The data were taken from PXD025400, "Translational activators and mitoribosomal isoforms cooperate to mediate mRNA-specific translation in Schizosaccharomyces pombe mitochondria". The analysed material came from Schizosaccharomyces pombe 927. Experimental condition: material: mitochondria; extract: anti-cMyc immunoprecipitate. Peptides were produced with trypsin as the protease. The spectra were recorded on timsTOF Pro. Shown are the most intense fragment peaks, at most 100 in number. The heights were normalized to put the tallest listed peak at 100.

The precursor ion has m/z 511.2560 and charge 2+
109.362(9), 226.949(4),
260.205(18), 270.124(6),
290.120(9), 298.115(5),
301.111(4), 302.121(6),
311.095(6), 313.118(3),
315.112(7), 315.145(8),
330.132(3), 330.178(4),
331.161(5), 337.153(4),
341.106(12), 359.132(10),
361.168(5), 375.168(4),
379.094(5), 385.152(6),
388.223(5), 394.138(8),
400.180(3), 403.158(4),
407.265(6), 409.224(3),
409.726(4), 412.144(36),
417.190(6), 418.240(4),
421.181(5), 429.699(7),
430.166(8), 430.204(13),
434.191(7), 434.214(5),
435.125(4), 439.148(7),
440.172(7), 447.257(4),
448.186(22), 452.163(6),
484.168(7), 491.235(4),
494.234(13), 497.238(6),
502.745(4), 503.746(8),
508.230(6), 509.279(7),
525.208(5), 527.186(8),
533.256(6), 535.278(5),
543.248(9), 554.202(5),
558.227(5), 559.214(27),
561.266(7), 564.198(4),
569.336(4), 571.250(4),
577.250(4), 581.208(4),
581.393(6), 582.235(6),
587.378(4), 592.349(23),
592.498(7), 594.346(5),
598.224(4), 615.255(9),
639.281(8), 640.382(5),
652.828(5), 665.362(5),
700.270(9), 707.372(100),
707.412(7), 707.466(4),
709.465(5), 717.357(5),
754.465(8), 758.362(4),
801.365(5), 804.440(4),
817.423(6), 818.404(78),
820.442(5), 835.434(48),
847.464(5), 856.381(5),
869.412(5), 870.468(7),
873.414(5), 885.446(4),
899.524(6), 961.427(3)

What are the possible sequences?
1. WQDGGAFLK	near certain, 98%

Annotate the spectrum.
298.115 [b2-NH3] | 315.145 [b2] | 407.265 [y3] | 430.166 [b3] | 502.745 [precursor-NH3 2+] | 527.186 [b5-NH3] | 592.349 [y6] | 598.224 [b6-NH3] | 615.255 [b6] | 707.372 [y7] | 817.423 [y8-H2O] | 818.404 [y8-NH3] | 835.434 [y8]

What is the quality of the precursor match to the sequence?
We calculate m/z 511.2587, so the error is -5.3 ppm.

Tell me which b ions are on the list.
b2, b3 and b6.